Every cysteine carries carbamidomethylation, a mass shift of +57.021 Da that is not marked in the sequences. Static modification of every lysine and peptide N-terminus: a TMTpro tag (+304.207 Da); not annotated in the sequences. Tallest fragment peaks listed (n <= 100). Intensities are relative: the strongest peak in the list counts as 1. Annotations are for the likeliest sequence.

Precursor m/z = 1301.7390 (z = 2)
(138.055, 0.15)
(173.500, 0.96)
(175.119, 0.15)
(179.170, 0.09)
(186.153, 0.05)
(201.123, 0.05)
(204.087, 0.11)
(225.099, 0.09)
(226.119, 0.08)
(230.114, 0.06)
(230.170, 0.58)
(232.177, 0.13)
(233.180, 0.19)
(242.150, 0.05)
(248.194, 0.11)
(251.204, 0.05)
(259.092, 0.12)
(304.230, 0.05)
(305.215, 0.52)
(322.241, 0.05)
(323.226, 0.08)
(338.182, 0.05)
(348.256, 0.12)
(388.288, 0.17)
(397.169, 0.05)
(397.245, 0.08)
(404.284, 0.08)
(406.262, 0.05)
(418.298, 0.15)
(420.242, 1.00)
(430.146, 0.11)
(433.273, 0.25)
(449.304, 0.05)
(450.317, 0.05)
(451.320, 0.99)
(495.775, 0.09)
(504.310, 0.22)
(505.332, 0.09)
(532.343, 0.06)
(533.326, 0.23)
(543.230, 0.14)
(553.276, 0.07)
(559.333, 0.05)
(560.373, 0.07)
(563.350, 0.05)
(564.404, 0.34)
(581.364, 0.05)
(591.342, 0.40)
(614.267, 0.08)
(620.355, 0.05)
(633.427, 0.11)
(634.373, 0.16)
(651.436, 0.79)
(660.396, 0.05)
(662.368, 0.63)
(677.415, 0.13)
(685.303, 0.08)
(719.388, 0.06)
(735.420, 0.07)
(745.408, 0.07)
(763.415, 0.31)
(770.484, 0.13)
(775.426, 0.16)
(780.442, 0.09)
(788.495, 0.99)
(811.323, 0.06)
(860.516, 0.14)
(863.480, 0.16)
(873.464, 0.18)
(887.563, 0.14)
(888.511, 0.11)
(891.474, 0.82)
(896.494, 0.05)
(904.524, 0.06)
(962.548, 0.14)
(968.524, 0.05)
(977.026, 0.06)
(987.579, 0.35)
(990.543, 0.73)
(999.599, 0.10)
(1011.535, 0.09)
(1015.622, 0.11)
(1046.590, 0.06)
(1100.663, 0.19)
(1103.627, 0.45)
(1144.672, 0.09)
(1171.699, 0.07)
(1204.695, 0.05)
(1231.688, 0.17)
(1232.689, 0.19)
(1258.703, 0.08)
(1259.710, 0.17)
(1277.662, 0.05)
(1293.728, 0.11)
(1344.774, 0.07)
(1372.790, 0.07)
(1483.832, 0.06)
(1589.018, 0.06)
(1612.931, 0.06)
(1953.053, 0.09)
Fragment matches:
- y1, 451.320
- y2, 564.404
- y3, 651.436
- y4, 788.495
- y5, 887.563
- y6, 1015.622
- y7, 1144.672
- y8, 1258.703
- y11, 1612.931
- b1, 420.242
- b2, 533.326
- b3, 662.368
- b4, 763.415
- b5, 891.474
- b6, 990.543
- b7, 1103.627
- b8, 1231.688
- b9, 1344.774
- y3-H2O, 633.427
- y4-H2O, 770.484
- y14-NH3^2, 962.548
- b4-H2O, 745.408
- b5-H2O, 873.464
- b15-NH3^2, 1011.535
- a2, 505.332
- a3, 634.373
- a4, 735.420
- a5, 863.480
- internal SL, 201.123
- internal HS, 225.099
- internal TQ, 230.114
- internal IQ, 242.150
- internal HSL, 338.182
- cleaved tag, 305.215
- b8 iso1, 1232.689
Match: DLETQVIQLNEQVHSLK (high, 99%)
Modified residues: only the fixed ones
Precursor mass error: +0.4 ppm
Share of listed intensity explained: 56%
Backbone bonds with an ion: 16 of 16
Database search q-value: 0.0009
Precursor neutral mass: 2601.463 Da

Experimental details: The sample was obtained from Rattus norvegicus. Digested with trypsin. MS instrument: Orbitrap Fusion | fragmentation: HCD.